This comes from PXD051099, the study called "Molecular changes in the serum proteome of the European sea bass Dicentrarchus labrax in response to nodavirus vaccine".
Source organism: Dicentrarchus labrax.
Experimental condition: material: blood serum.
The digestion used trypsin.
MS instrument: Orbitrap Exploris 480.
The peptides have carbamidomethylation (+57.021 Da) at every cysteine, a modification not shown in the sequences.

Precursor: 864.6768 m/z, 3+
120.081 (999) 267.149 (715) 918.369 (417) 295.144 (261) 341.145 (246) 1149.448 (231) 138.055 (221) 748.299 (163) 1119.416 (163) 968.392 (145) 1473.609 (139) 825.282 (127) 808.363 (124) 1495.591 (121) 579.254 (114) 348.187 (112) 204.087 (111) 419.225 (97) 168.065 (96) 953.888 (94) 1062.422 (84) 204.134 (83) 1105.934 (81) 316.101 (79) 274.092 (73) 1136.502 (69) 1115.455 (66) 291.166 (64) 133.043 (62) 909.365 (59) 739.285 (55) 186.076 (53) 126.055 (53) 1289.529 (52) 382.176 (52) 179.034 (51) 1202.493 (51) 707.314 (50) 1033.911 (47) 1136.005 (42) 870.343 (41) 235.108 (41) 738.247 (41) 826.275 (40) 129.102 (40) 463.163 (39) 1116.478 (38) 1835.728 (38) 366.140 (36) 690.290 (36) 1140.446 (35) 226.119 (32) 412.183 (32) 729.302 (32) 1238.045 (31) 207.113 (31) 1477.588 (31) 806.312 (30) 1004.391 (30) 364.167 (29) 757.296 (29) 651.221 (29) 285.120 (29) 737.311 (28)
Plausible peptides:
#1 FFSSGCAPGADPSSSFCTQCAGSGK and a sodium ion in place of a proton (+21.982 Da), position not fixed by the fragments | 90%
Precursor neutral mass: 2591.009 Da
Peak labels:
immonium F 120.081
y1-H2O 129.102
immonium C(cam) 133.043
y2 204.134
internal FS-CO 207.113
internal APG 226.119
internal FS 235.108
a2 267.149
y3 291.166
b2 295.144
y4 348.187
b3-H2O 364.167
b3 382.176
y5 419.225
y6 579.254
y7-NH3 690.290
y7 707.314
a7 729.302
y14++ 737.311
b7-H2O 739.285
b7 757.296
y8 808.363
y18-H2O++ 909.365
y18++ 918.369
y19++ 953.888
y9 968.392
y20++ 1033.911
y21++ 1062.422
y22++ 1105.934
y10 1115.455
b11 1119.416
y23-H2O++ 1140.446
y23++ 1149.448
y11 1202.493
y12 1289.529
y14 1473.609
y18 1835.728